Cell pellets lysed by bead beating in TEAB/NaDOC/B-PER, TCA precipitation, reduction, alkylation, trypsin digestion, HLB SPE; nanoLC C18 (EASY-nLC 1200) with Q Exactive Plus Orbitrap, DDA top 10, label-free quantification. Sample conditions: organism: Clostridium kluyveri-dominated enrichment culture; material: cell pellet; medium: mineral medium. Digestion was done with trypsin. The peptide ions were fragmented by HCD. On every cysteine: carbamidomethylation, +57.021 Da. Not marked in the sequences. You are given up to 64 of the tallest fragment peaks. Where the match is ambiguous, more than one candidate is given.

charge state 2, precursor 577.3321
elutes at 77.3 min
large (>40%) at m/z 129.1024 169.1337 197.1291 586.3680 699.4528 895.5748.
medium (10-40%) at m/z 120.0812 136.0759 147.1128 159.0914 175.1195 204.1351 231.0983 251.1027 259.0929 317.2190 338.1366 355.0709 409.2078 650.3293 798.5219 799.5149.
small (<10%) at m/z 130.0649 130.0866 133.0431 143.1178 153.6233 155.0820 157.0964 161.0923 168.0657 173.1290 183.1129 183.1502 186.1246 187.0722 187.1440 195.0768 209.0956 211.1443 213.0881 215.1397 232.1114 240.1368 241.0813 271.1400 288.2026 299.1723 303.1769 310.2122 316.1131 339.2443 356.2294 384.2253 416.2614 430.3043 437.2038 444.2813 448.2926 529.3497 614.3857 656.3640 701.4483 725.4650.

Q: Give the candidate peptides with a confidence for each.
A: EEPVLGIQLR 99%

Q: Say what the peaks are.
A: 175.1195 is y1; 288.2026 is y2; 416.2614 is y3; 529.3497 is y4; 586.3680 is y5; 699.4528 is y6; 798.5219 is y7; 895.5748 is y8; 448.2926 is y8^2+; 259.0929 is b2; 241.0813 is b2-H2O; 338.1366 is b3-H2O; 437.2038 is b4-H2O; 231.0983 is a2; 299.1723 is int(GIQ); 310.2122 is int(PVL)

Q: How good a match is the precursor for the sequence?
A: The calculated m/z equals 577.3324; accordingly, the error equals -0.5 ppm.

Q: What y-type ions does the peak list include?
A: y1, y2, y3, y4, y5, y6, y7 and y8.